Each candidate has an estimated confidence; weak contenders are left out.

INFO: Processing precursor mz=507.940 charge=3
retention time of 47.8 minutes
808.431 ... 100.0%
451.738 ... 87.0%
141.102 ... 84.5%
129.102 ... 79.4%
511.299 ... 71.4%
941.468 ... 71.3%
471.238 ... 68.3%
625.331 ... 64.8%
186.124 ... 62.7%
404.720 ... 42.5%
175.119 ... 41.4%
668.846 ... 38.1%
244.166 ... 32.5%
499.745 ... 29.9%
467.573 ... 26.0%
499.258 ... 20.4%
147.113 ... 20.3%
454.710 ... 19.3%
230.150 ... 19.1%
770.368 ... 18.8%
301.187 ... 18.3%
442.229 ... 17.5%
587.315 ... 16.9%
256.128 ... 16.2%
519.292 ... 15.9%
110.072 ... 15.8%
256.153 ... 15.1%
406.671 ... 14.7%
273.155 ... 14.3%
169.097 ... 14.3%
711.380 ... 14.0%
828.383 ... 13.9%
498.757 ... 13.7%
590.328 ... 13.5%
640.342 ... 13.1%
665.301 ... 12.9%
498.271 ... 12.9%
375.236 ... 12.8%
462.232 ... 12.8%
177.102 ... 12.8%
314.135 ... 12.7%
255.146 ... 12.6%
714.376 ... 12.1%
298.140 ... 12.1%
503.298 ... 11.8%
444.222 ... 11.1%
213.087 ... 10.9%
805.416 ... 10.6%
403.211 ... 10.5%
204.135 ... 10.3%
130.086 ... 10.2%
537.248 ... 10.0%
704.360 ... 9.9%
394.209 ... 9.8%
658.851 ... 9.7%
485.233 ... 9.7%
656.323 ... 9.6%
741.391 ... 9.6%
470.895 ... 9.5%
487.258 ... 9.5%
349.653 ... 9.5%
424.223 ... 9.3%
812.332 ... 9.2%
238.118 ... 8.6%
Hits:
1. K(+57.02)SPDTKPAEPAAPR [medium]
2. (+57.02)-KSPDTKPAEPAAPR [very low]
The peaks do not settle the modification site.
Neutral mass: 1520.798 Da
Fragment matches under the best match: y8 at 808.43, y5 at 511.30, y12++ at 625.33, y8++ at 404.72, y1 at 175.12, y13++ at 668.85, internal PDTK at 442.23, b2-NH3 at 256.13, y10++ at 519.29, y5++ at 256.15, b2 at 273.16, y7 at 711.38, y6 at 640.34, internal PDT at 314.14, b2-H2O at 255.15, b6 at 714.38, internal PAE at 298.14, b4 at 485.23

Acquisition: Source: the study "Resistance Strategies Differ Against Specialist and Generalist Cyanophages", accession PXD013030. Sample details: organism: Synechococcus; treatment: cyanophage infection. The protease used was trypsin. For these measurements the instrument was Q Exactive and fragmentation was done by HCD.